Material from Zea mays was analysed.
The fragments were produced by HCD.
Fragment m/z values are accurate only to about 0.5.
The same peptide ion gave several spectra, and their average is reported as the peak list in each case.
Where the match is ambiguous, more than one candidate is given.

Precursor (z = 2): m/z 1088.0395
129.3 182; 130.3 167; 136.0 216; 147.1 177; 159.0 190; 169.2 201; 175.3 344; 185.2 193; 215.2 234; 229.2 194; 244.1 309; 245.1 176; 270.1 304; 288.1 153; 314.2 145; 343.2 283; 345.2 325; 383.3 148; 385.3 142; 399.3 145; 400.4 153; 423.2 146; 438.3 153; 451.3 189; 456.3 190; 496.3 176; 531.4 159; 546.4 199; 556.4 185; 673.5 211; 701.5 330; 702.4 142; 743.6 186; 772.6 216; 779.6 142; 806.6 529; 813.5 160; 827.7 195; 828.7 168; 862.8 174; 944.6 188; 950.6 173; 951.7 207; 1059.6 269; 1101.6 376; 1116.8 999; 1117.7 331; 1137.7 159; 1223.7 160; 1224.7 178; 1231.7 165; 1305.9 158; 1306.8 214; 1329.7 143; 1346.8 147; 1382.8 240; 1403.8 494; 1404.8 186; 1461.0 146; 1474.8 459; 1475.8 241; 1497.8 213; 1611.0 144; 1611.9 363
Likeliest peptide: SSLYLHAGDDPFELVADAVR
Match confidence: 0.99
Theoretical neutral mass: 2174.0644 Da; Explained intensity: 49%; Bonds covered: 13 of 19; Order not shown by the fragments: S1-L3, P11-E13, L14-V15, A16-D17
Fragment annotation:
129.3 182 [unknown]; 130.3 167 [unknown]; 136.0 216 [unknown]; 147.1 177 [a2]; 159.0 190 [unknown]; 169.2 201 [unknown]; 175.3 344 [y1]; 185.2 193 [unknown]; 215.2 234 [unknown]; 229.2 194 [unknown]; 244.1 309 [unknown]; 245.1 176 [unknown]; 270.1 304 [unknown]; 288.1 153 [b3]; 314.2 145 [unknown]; 343.2 283 [unknown]; 345.2 325 [y3]; 383.3 148 [unknown]; 385.3 142 [unknown]; 399.3 145 [unknown]; 400.4 153 [unknown]; 423.2 146 [unknown]; 438.3 153 [unknown]; 451.3 189 [b4]; 456.3 190 [unknown]; 496.3 176 [unknown]; 531.4 159 [y5]; 546.4 199 [b5-H2O]; 556.4 185 [unknown]; 673.5 211 [a6]; 701.5 330 [b6]; 702.4 142 [b6 iso1]; 743.6 186 [y7]; 772.6 216 [b7]; 779.6 142 [unknown]; 806.6 529 [y15++]; 813.5 160 [unknown]; 827.7 195 [unknown]; 828.7 168 [unknown]; 862.8 174 [unknown]; 944.6 188 [b9]; 950.6 173 [unknown]; 951.7 207 [b18++]; 1059.6 269 [b10]; 1101.6 376 [unknown]; 1116.8 999 [y10]; 1117.7 331 [y10 iso1]; 1137.7 159 [unknown]; 1223.7 160 [unknown]; 1224.7 178 [unknown]; 1231.7 165 [y11]; 1305.9 158 [unknown]; 1306.8 214 [unknown]; 1329.7 143 [unknown]; 1346.8 147 [y12]; 1382.8 240 [unknown]; 1403.8 494 [y13]; 1404.8 186 [y13 iso1]; 1461.0 146 [unknown]; 1474.8 459 [y14]; 1475.8 241 [y14 iso1]; 1497.8 213 [unknown]; 1611.0 144 [unknown]; 1611.9 363 [y15]